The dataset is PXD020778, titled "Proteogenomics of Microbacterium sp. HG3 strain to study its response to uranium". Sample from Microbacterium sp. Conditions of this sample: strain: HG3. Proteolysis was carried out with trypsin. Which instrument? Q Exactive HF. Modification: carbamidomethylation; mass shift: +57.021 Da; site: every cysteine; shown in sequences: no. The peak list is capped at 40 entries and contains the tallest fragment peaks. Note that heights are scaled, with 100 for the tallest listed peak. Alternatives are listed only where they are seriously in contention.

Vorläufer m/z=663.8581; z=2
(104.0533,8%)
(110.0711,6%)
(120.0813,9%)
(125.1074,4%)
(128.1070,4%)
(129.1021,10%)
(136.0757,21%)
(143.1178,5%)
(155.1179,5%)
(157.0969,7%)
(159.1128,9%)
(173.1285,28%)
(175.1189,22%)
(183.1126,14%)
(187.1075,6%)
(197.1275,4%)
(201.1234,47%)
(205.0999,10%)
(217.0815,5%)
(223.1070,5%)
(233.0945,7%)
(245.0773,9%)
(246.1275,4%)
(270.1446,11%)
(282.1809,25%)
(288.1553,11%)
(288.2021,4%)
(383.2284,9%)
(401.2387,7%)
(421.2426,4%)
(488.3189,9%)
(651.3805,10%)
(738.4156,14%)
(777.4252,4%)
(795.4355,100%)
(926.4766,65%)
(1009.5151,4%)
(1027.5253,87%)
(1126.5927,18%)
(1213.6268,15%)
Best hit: LSVTMGSYSLLR (prob. 99%)
Modifications: none; Chemical formula: C58H99N15O18S; Theoretical neutral mass: 1325.7013 Da; Neutral mass: 1325.702 Da; Residues whose order the peaks leave open: S9-L10
Annotated peaks: y1 175.1189, y2 288.2021, y4 488.3189, y5 651.3805, y6 738.4156, y7 795.4355, y8 926.4766, y9 1027.5253, y10 1126.5927, y11 1213.6268, b2 201.1234, b4 401.2387, y7-H2O 777.4252, y9-H2O 1009.5151, b2-H2O 183.1126, b3-H2O 282.1809, b4-H2O 383.2284, a2 173.1285, int SV-CO 159.1128, int SV 187.1075, int TM-CO 205.0999, int TM 233.0945, int SVT-H2O 270.1446, int SVT 288.1553, M immonium 104.0533, Y immonium 136.0757